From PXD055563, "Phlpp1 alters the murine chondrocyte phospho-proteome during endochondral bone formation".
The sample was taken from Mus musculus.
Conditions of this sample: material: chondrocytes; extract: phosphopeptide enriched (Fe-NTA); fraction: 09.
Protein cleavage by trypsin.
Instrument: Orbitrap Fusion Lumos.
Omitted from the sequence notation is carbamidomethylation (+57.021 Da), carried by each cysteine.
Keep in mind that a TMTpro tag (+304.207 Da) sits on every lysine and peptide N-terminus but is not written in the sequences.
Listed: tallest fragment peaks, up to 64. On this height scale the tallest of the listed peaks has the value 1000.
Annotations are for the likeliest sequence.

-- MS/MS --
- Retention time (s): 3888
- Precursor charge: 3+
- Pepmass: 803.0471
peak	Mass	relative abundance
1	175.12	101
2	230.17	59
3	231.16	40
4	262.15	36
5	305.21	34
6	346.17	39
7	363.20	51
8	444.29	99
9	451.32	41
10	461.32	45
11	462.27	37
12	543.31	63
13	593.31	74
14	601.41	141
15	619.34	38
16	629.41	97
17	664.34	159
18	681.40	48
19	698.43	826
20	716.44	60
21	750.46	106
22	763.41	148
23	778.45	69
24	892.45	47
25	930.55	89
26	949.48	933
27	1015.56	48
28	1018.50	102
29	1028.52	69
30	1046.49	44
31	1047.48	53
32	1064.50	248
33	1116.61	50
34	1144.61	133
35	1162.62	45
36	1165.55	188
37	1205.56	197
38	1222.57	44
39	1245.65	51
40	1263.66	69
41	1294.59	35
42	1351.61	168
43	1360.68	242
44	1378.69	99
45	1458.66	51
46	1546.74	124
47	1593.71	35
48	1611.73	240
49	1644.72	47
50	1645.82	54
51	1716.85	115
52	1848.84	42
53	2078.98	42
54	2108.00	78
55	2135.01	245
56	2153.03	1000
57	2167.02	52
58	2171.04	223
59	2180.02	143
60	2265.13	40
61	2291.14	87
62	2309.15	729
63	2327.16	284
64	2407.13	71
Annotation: 175.12 (y1 +R), 262.15 (y2 +S), 363.20 (y3 +T), 462.27 (y4 +V), 593.31 (y5 +M), 664.34 (y6 +A), 763.41 (y7 +V), 892.45 (y8 +E), 949.48 (y9 +G), 1064.50 (y10 +D), 1165.55 (y11 +T), 1294.59 (y12 +E), 1351.61 (y13 +G), 1611.73 (y15 +PY), 461.32 (b1 +R), 231.16 (b1^2+), 629.41 (b3 +PA), 1458.66 (b10), 1644.72 (b12 +GE), 346.17 (y3-NH3), 1046.49 (y10-H2O), 1047.48 (y10-NH3), 1593.71 (y15-H2O), 1848.84 (y18-H3PO4), 698.43 (b4-H3PO4), 1015.56 (b7-H3PO4), 1144.61 (b8-H3PO4), 1245.65 (b9-H3PO4), 1360.68 (b10-H3PO4), 1546.74 (b12-H3PO4), 1645.82 (b13-H3PO4), 1716.85 (b14-H3PO4), 601.41 (a3), 2407.13 (prec), 305.21 (whole tag)
Sequence: RPAS[Phospho]PYGETDGEVAMVTSR (prob. 99%)
Theoretical neutral mass: 2406.1211 Da | Explained intensity: 53% | Bonds covered: 16 of 18 | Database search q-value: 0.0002 | Taxon: Mus musculus | Residues the ladder does not order: P2-A3, P5-Y6